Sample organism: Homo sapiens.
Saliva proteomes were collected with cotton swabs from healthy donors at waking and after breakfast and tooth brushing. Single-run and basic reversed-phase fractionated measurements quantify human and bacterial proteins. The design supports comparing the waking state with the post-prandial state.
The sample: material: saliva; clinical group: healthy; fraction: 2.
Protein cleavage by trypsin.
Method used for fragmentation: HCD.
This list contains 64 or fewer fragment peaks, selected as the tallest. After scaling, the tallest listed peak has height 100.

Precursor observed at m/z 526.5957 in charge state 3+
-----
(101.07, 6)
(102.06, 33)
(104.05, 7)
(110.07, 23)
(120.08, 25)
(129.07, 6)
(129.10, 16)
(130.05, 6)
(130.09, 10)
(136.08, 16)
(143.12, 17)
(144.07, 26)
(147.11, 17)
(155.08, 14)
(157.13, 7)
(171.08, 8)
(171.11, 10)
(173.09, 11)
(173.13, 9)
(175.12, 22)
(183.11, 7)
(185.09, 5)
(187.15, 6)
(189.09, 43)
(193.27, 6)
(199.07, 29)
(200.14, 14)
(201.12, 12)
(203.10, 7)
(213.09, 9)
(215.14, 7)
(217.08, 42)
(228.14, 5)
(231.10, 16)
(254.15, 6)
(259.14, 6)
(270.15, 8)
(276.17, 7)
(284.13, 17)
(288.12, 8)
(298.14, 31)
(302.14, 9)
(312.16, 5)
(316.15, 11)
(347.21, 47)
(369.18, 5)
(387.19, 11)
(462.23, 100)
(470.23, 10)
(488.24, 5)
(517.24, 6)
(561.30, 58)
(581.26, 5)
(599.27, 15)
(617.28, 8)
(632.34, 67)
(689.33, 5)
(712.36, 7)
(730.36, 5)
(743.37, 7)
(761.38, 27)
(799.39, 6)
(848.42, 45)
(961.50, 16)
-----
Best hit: DTVATQ[Deamidated]LSEAVDATR (confident, 99%)
Bonds covered: 13 of 14
Protein: Perilipin-3 (PLIN3, O60664)
Position in protein: 141-155
Organism: Homo sapiens
Observed mass: 1576.765 Da
Annotated peaks: 175.12 -> y1; 276.17 -> y2; 347.21 -> y3; 462.23 -> y4; 561.30 -> y5; 632.34 -> y6; 761.38 -> y7; 848.42 -> y8; 961.50 -> y9; 217.08 -> b2; 316.15 -> b3; 387.19 -> b4; 488.24 -> b5; 617.28 -> b6; 730.36 -> b7; 259.14 -> y2-NH3; 743.37 -> y7-H2O; 199.07 -> b2-H2O; 298.14 -> b3-H2O; 369.18 -> b4-H2O; 470.23 -> b5-H2O; 599.27 -> b6-H2O; 712.36 -> b7-H2O; 799.39 -> b8-H2O; 189.09 -> a2; 143.12 -> int VA-CO; 155.08 -> int AT-H2O; 171.11 -> int VA; 173.09 -> int AT; 173.13 -> int TV-CO; 183.11 -> int TV-H2O; 201.12 -> int TV; 203.10 -> int TQ[Deamidated]-CO; 213.09 -> int TQ[Deamidated]-H2O; 231.10 -> int TQ[Deamidated]; 284.13 -> int ATQ[Deamidated]-H2O; 288.12 -> int SEA; 302.14 -> int ATQ[Deamidated]; 102.06 -> Imm-E